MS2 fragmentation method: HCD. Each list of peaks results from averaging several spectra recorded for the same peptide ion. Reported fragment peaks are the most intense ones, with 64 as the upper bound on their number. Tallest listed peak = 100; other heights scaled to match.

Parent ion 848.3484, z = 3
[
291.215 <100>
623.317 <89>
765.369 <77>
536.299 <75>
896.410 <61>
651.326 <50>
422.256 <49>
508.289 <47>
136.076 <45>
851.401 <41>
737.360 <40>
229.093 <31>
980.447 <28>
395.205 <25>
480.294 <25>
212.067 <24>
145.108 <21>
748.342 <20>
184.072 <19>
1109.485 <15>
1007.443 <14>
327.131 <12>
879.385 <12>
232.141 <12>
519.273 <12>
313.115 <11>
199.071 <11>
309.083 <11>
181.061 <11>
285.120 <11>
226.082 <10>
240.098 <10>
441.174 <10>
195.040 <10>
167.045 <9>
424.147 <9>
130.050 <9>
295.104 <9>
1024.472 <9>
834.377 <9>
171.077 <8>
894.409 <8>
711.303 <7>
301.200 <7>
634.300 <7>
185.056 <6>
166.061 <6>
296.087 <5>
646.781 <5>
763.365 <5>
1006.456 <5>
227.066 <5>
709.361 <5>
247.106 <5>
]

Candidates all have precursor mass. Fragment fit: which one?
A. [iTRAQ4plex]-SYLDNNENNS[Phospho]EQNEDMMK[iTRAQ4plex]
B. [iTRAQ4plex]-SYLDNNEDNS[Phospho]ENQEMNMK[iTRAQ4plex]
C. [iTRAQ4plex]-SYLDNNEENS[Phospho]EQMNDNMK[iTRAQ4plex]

[iTRAQ4plex]-SYLDNNEENS[Phospho]EQMNDNMK[iTRAQ4plex], option C. Matching b and y ions: 9 for A, 10 for B and 15 for C.

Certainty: 99%
Fragment annotation: 291.215 y1, 422.256 y2, 536.299 y3, 651.326 y4, 765.369 y5, 896.410 y6, 1024.472 y7, 232.141 b1, 395.205 b2, 508.289 b3, 623.317 b4, 737.360 b5, 851.401 b6, 980.447 b7, 1109.485 b8, 519.273 y3-NH3, 634.300 y4-NH3, 748.342 y5-NH3, 879.385 y6-NH3, 1006.456 y7-H2O, 1007.443 y7-NH3, 834.377 b6-NH3, 480.294 a3, 709.361 a5, 229.093 int(NN), 136.076 imm(Y), 145.108 intact tag